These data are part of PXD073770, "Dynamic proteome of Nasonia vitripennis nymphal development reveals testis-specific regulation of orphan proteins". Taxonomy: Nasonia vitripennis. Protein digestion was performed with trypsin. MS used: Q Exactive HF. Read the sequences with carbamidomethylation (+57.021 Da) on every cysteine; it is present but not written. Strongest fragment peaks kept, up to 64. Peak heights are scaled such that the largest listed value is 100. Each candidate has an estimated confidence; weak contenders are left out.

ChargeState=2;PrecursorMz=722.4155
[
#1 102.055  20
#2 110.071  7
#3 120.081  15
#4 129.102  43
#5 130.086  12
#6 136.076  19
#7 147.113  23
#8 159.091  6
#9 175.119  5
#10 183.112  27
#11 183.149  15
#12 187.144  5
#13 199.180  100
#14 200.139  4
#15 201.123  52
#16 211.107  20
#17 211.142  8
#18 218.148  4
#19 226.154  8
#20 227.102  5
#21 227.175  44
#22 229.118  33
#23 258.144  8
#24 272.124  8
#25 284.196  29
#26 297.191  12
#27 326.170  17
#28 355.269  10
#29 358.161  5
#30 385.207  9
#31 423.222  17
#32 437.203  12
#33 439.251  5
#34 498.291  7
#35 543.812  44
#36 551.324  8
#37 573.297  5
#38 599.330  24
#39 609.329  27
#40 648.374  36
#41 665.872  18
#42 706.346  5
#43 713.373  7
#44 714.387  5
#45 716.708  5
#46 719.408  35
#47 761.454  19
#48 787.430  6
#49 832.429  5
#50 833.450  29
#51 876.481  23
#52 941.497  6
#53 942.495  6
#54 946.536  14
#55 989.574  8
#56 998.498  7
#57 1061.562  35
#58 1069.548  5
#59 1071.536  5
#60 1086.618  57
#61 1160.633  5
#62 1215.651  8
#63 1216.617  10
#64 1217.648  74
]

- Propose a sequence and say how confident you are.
  IIGVDINPAKFEK
P(correct): 99%

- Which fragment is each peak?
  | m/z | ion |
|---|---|
| 147.113 | y(1) |
| 423.222 | y(3) |
| 719.408 | y(6) |
| 833.450 | y(7) |
| 946.536 | y(8) |
| 1061.562 | y(9) |
| 1160.633 | y(10) |
| 1217.648 | y(11) |
| 609.329 | y(11)++ |
| 665.872 | y(12)++ |
| 227.175 | b(2) |
| 284.196 | b(3) |
| 498.291 | b(5) |
| 129.102 | y(1)-H2O |
| 130.086 | y(1)-NH3 |
| 258.144 | y(2)-H2O |
| 876.481 | b(9)-NH3 |
| 199.180 | a(2) |
| 200.139 | int. AK |
| 201.123 | int. DI-CO |
| 229.118 | int. DI |
| 272.124 | int. GVD |
| 297.191 | int. PAK |
| 385.207 | int. IGVD |
| 102.055 | imm. E |
| 120.081 | imm. F |

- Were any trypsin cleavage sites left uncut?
  Total missed: 1 (after K10).